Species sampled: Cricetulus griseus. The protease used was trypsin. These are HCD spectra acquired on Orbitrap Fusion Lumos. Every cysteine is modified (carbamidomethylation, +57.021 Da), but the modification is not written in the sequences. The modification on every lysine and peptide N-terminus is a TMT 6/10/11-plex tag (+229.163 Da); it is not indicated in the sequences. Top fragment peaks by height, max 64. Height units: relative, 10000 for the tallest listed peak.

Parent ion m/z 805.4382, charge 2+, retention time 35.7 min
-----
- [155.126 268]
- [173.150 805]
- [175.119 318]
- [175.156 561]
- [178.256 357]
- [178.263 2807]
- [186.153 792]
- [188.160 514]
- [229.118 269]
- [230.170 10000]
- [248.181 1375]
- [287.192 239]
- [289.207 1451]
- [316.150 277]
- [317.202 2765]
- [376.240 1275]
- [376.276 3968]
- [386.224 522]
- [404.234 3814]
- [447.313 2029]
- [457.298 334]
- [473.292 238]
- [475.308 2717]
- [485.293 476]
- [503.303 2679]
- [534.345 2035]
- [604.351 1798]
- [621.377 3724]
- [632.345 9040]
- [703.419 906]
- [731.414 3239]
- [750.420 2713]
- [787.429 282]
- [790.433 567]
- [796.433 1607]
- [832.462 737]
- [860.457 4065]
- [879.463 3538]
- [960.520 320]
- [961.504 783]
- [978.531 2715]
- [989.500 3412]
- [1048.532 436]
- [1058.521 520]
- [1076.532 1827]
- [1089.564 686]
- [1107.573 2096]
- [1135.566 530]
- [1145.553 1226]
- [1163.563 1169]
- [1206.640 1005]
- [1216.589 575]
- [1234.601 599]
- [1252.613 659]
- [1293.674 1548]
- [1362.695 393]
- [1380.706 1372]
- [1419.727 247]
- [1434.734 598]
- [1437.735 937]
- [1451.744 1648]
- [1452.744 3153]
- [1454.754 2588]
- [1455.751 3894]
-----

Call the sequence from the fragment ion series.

The 2+ precursor ion, m/z 805.4382, has neutral mass 1608.862 Da.

Reading the y ions from the C-terminus, with water plus a proton (19.018) as the start:
y1 376.276: +357.258 = K(+229.16)
y2 447.313: +71.037 = A
y3 534.345: +87.032 = S
y4 621.377: +87.032 = S
y5 750.420: +129.043 = E
y6 879.463: +129.043 = E
y7 978.531: +99.068 = V
y8 1107.573: +129.042 = E
y9 1206.640: +99.067 = V
y10 1293.674: +87.034 = S
Interval from the last y ion to the full peptide (MH+): 316.20 = S with the terminal +229.16

Beginning at a proton (1.007), read the b ions from the N-terminus:
b1 317.202: +316.195 = S with the terminal +229.16
b2 404.234: +87.032 = S
b3 503.303: +99.069 = V
b4 632.345: +129.042 = E
b5 731.414: +99.069 = V
b6 860.457: +129.043 = E
b7 989.500: +129.043 = E
b8 1076.532: +87.032 = S
b9 1163.563: +87.031 = S
b10 1234.601: +71.038 = A
Subtract the last b ion from the whole peptide (MH+, less water): 357.26 = K(+229.16)

The peptide matched here is SSVEVEESSAK; its mass is calculated as 1608.861 Da.

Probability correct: 0.99
Fragment matches: 229.12 int(VE), 230.17 tag ion, 289.21 a1, 316.15 int(SVE), 317.20 b1, 376.24 a2, 376.28 y1, 386.22 b2-H2O, 404.23 b2, 447.31 y2, 475.31 a3, 485.29 b3-H2O, 503.30 b3, 534.35 y3, 604.35 y4-NH3, 621.38 y4, 632.35 b4, 703.42 a5, 731.41 b5, 750.42 y5, 796.43 p-H2O²⁺, 832.46 a6, 860.46 b6, 879.46 y6, 960.52 y7-H2O, 961.50 y7-NH3, 978.53 y7, 989.50 b7, 1048.53 a8, 1058.52 b8-H2O, 1076.53 b8, 1089.56 y8-H2O, 1107.57 y8, 1135.57 a9, 1145.55 b9-H2O, 1163.56 b9, 1206.64 y9, 1216.59 b10-H2O, 1234.60 b10, 1293.67 y10